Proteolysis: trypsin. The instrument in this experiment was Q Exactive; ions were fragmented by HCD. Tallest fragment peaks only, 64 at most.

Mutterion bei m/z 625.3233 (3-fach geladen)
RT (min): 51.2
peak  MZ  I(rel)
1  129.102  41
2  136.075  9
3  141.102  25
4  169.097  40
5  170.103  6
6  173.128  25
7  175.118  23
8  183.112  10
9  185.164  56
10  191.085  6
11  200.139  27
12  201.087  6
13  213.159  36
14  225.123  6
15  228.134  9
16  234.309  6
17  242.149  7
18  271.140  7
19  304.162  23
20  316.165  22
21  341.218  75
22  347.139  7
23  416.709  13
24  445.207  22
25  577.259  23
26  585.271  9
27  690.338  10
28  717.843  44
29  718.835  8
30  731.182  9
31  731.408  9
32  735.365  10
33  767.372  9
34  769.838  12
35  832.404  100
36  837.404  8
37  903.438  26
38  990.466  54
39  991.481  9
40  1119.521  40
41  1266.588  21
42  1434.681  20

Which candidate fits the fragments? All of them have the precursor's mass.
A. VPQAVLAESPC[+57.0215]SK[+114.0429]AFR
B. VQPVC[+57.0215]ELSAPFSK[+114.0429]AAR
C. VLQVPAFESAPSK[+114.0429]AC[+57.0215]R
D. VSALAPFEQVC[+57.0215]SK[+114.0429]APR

C, i.e. VLQVPAFESAPSK[+114.0429]AC[+57.0215]R. Number of matched b and y ions: 3 for A, 2 for B, 13 for C and 3 for D.

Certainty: confident, 99%
Labelled peaks:
141.102 → PA-CO internal
169.097 → PA internal
175.118 → y1
185.164 → a2
200.139 → QV-CO internal
213.159 → b2
228.134 → QV internal
242.149 → LQ internal
316.165 → PAF internal
341.218 → b3
416.709 → y6^2+
445.207 → PAFE internal
717.843 → y12^2+
735.365 → y5
767.372 → y13^2+
832.404 → y6
903.438 → y7
990.466 → y8
1119.521 → y9
1266.588 → y10
1434.681 → y12